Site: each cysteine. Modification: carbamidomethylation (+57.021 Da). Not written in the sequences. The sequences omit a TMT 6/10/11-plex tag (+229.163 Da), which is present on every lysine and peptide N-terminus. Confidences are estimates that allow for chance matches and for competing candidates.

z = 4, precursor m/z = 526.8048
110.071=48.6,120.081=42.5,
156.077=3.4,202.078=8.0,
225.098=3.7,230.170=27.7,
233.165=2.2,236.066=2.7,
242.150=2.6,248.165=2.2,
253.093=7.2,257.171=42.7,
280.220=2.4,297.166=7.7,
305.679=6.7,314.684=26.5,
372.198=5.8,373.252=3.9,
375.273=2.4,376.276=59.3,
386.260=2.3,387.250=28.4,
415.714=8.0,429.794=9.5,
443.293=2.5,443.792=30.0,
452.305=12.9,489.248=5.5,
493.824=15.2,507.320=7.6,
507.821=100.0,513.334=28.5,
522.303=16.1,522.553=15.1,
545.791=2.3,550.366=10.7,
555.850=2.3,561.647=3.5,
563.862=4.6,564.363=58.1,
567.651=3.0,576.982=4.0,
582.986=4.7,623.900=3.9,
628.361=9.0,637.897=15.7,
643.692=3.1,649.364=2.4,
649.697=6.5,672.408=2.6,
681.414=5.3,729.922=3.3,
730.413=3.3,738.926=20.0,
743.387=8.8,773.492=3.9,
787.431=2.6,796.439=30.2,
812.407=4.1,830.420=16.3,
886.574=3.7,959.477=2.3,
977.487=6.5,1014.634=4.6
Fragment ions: 376.276 = y1 +K; 513.334 = y2 +H; 257.171 = y2²⁺; 628.361 = y3 +D; 314.684 = y3²⁺; 743.387 = y4 +D; 372.198 = y4²⁺; 830.420 = y5 +S; 415.714 = y5²⁺; 977.487 = y6 +F; 489.248 = y6²⁺; 545.791 = y7²⁺ +L; 773.492 = b3 +KGE; 387.250 = b3²⁺; 886.574 = b4 +I; 443.792 = b4²⁺; 1014.634 = b5 +Q; 507.821 = b5²⁺; 564.363 = b6²⁺ +L; 637.897 = b7²⁺ +F; 681.414 = b8²⁺ +S; 738.926 = b9²⁺ +D; 796.439 = b10²⁺ +D; 576.982 = b11³⁺ +H; 305.679 = y3-H2O²⁺; 812.407 = y5-H2O; 959.477 = y6-H2O; 555.850 = b6-NH3²⁺; 672.408 = b8-H2O²⁺; 729.922 = b9-H2O²⁺; 730.413 = b9-NH3²⁺; 787.431 = b10-H2O²⁺; 522.303 = precursor-H2O⁴⁺; 522.553 = precursor-NH3⁴⁺; 225.098 = int. DH-CO; 242.150 = int. IQ; 253.093 = int. DH; 110.071 = immonium H; 120.081 = immonium F; 230.170 = cleaved tag
Peptide call: KGEIQLFSDDHK
ID confidence: 99%
Not ruled out: none close
Modified residues: only the fixed ones
Molecular formula: C86[13C]12H157N20[15N]3O27
Precursor mass error: -1.5 ppm
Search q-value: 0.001
Observed mass: 2103.190 Da
Order not shown by the fragments: K1-E3

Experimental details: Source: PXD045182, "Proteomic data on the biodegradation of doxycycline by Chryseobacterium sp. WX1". The sample material stems from Chryseobacterium sp. P567. Sample details: strain: WX1; material: cells; time: 24 h; medium: doxycycline degradation medium. The protease used was trypsin. MS instrument: Orbitrap Exploris 480 | fragmentation: HCD.